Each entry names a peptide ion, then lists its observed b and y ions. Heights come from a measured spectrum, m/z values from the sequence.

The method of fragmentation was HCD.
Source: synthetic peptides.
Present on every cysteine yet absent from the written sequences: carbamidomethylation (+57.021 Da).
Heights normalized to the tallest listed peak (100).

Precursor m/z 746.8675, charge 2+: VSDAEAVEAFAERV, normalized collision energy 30
```
118.086: 1 [y1]
187.108: 12 [b2]
274.187: 10 [y2]
302.135: 29 [b3]
373.172: 15 [b4]
403.230: 9 [y3]
474.267: 21 [y4]
502.214: 13 [b5]
573.251: 28 [b6]
621.336: 28 [y5]
672.320: 6 [b7]
692.373: 44 [y6]
801.362: 3 [b8]
821.415: 100 [y7]
872.400: 2 [b9]
920.484: 69 [y8]
991.521: 74 [y9]
1120.563: 36 [y10]
1191.600: 14 [y11]
1306.627: 15 [y12]
1375.649: 2 [b13]
1393.659: 8 [y13]
```

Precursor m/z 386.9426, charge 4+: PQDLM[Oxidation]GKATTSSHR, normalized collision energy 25
```
156.593: 20 [y2^2]
175.119: 26 [y1]
200.109: 21 [y3^2]
226.119: 20 [b2]
230.117: 1 [y6^3]
243.625: 24 [y4^2]
294.148: 10 [y5^2]
312.178: 54 [y2]
315.502: 3 [y9^3]
341.146: 34 [b3]
344.672: 7 [y6^2]
364.514: 5 [y10^3]
380.191: 18 [y7^2]
399.210: 100 [y3]
402.208: 15 [y11^3]
429.213: 7 [b8^2]
440.551: 21 [y12^3]
444.238: 5 [y8^2]
454.230: 40 [b4]
457.550: 3 [b13^3]
472.749: 42 [y9^2]
479.737: 17 [b9^2]
483.237: 14 [y13^3]
486.242: 82 [y4]
530.261: 6 [b10^2]
546.267: 31 [y10^2]
587.290: 32 [y5]
601.265: 16 [b5]
602.809: 7 [y11^2]
658.286: 3 [b6]
660.322: 6 [y12^2]
688.337: 14 [y6]
759.374: 14 [y7]
786.381: 2 [b7]
857.419: 1 [b8]
```

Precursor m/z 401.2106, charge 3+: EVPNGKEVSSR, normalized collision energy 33
```
175.119: 100 [y1]
229.118: 13 [b2]
262.151: 15 [y2]
349.183: 59 [y3]
381.709: 19 [y7^2]
438.730: 58 [y8^2]
448.251: 43 [y4]
487.257: 66 [y9^2]
577.294: 82 [y5]
705.389: 15 [y6]
762.410: 44 [y7]
876.453: 27 [y8]
```

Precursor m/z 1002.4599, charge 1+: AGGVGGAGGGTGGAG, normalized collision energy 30
```
129.066: 2 [b2]
147.076: 3 [y2]
186.087: 15 [b3]
204.098: 5 [y3]
261.119: 16 [y4]
285.156: 11 [b4]
342.177: 15 [b5]
362.167: 26 [y5]
399.199: 29 [b6]
419.188: 23 [y6]
470.236: 30 [b7]
476.210: 30 [y7]
527.257: 16 [b8]
533.231: 100 [y8]
584.279: 21 [b9]
604.269: 34 [y9]
641.300: 20 [b10]
661.290: 36 [y10]
718.311: 83 [y11]
742.348: 26 [b11]
799.369: 18 [b12]
817.380: 8 [y12]
856.391: 24 [b13]
874.401: 18 [y13]
927.428: 19 [b14]
931.423: 5 [y14]
```

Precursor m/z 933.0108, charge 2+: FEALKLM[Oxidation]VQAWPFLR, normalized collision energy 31
```
175.119: 22 [y1]
277.118: 52 [b2]
348.155: 100 [b3]
461.239: 6 [b4]
532.324: 52 [y4]
589.334: 6 [b5]
702.419: 20 [b6]
702.895: 7 [y11^2]
718.404: 23 [y5]
789.441: 20 [y6]
917.499: 30 [y7]
1016.568: 21 [y8]
1163.603: 8 [y9]
1276.687: 19 [y10]
```

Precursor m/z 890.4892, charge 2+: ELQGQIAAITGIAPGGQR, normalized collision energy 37
```
175.119: 25 [y1]
243.134: 12 [b2]
303.178: 3 [y2]
360.199: 4 [y3]
371.193: 16 [b3]
417.220: 5 [y4]
428.214: 12 [b4]
485.277: 3 [y10^2]
514.273: 92 [y5]
556.273: 11 [b5]
585.310: 60 [y6]
669.357: 4 [b6]
698.394: 11 [y7]
740.394: 3 [b7]
755.416: 45 [y8]
811.431: 3 [b8]
856.464: 81 [y9]
924.515: 1 [b9]
969.548: 45 [y10]
1025.563: 1 [b10]
1040.585: 59 [y11]
1111.622: 100 [y12]
1224.706: 38 [y13]
1352.765: 6 [y14]
1409.786: 21 [y15]
1537.844: 2 [y16]
```

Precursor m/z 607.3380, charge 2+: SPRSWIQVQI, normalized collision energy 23
```
132.102: 8 [y1]
260.160: 49 [y2]
359.229: 24 [y3]
428.225: 42 [b4]
428.227: 42 [b7^2]
477.761: 44 [b8^2]
487.287: 10 [y4]
541.791: 60 [b9^2]
727.389: 32 [b6]
855.447: 77 [b7]
954.516: 100 [b8]
1082.574: 17 [b9]
```

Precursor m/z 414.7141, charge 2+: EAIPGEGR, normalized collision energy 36
```
175.119: 8 [y1]
201.087: 33 [b2]
232.140: 27 [y2]
258.132: 25 [y5^2]
314.171: 1 [b3]
361.183: 5 [y3]
418.204: 38 [y4]
515.257: 100 [y5]
628.341: 4 [y6]
699.378: 1 [y7]
```

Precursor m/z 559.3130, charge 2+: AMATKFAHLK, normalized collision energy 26
```
147.113: 39 [y1]
203.085: 47 [b2]
260.197: 34 [y2]
274.122: 19 [b3]
375.170: 18 [b4]
397.256: 8 [y3]
422.756: 9 [y7^2]
429.718: 40 [b8^2]
458.274: 100 [y8^2]
468.293: 15 [y4]
486.260: 24 [b9^2]
523.794: 45 [y9^2]
615.361: 54 [y5]
721.370: 17 [b7]
743.456: 42 [y6]
844.504: 44 [y7]
858.429: 27 [b8]
915.541: 89 [y8]
971.513: 31 [b9]
```